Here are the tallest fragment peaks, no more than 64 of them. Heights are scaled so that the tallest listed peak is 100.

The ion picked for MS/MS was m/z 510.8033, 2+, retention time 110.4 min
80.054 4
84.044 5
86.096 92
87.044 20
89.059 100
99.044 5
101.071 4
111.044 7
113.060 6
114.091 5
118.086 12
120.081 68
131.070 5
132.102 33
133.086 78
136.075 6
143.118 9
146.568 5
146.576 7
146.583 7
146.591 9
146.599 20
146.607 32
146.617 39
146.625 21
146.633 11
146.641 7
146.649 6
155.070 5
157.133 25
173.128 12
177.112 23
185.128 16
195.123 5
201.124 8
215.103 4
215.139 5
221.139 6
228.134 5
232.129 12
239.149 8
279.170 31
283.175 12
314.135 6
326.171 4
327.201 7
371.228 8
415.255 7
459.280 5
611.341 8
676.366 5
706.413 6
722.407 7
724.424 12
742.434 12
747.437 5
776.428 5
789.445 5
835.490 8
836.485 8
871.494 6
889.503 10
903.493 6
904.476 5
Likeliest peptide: ALLTETIFL (fairly confident)
Mods: none
Chemical formula: C49H81N9O14
Calculated mass: 1019.5903 Da
Bonds covered: 3 of 8
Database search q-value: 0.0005
Source protein: Leucine-rich repeat serine/threonine-protein kinase 2 (LRRK2, Q5S007)
Residues: 317-325
Species: Homo sapiens
Observed mass: 1019.592 Da
Stretches of unproven order: A1-L2, L3-I7
What each peak is: 132.10 (y1); 279.17 (y2); 185.13 (b2); 742.43 (b7); 889.50 (b8); 114.09 (y1-H2O); 611.34 (b6-H2O); 724.42 (b7-H2O); 871.49 (b8-H2O); 157.13 (a2); 84.04 (Imm-E-H2O); 86.10 (Imm-L/I); 120.08 (Imm-F)

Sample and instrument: The origin of the sample is Homo sapiens. Protease digestion: not performed. How were the spectra acquired? On Orbitrap Fusion, using HCD.